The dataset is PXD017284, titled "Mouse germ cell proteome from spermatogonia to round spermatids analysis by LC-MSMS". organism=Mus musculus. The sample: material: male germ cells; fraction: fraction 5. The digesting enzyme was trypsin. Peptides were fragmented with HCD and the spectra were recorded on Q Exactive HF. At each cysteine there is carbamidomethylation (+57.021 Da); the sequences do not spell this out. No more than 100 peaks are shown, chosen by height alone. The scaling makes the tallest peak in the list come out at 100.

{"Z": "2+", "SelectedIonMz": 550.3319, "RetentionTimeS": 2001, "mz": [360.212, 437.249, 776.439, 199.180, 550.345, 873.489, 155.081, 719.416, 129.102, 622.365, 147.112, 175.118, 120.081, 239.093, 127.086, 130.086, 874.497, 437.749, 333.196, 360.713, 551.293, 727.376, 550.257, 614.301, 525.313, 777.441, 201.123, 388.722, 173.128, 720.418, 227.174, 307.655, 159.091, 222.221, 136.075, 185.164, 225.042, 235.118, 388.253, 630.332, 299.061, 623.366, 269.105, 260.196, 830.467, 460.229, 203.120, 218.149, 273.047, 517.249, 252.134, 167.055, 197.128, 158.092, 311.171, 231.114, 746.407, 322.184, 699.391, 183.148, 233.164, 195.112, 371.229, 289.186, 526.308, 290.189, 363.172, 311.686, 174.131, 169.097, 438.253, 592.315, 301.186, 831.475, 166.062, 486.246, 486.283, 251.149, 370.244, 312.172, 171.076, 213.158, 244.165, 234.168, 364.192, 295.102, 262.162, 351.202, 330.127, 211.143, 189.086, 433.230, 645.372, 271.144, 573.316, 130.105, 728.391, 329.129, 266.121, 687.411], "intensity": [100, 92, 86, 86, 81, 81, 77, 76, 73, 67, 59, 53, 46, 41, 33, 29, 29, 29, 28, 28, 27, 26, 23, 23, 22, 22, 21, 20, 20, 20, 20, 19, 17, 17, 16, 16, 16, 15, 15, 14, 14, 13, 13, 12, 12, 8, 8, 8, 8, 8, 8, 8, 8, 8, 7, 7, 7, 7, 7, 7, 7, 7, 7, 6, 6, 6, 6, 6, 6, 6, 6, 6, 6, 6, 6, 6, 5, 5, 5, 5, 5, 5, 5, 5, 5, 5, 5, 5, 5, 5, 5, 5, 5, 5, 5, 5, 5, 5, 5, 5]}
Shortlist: {"LLPGPPHQLK": "99%"}
Elemental formula: C52H86N14O12 | Precursor error: -5.2 ppm | Matched intensity: 61% | Cleavages seen: 8 of 9 | From protein: Structural maintenance of chromosomes flexible hinge domain-containing protein 1 (Smchd1, Q6P5D8) | Residues: 922-931 | Protein's organism: Mus musculus | Neutral mass: 1098.649 Da
Fragment matches: 127.09 is int. PG-28, 129.10 is y1-18, 130.09 is y1-17, 130.11 is y1-18 M+1, 147.11 is y1, 155.08 is int. PG, 183.15 is int. LP-28, 195.11 is int. PP, 199.18 is a2, 211.14 is int. LP, 227.17 is b2, 235.12 is int. PH, 252.13 is int. PGP, 260.20 is y2, 311.69 is y5^2, 360.21 is y6^2, 360.71 is y6^2 M+1, 370.24 is y3-18, 371.23 is y3-17, 388.25 is y3, 388.72 is y7^2, 437.25 is y8^2, 437.75 is y8^2 M+1, 438.25 is y8^2 M+2, 460.23 is int. PPHQ, 486.25 is int. PGPPH, 525.31 is y4, 573.32 is int. PPHQL, 614.30 is int. PGPPHQ, 622.37 is y5, 623.37 is y5 M+1, 719.42 is y6, 720.42 is y6 M+1, 776.44 is y7, 777.44 is y7 M+1, 873.49 is y8, 874.50 is y8 M+1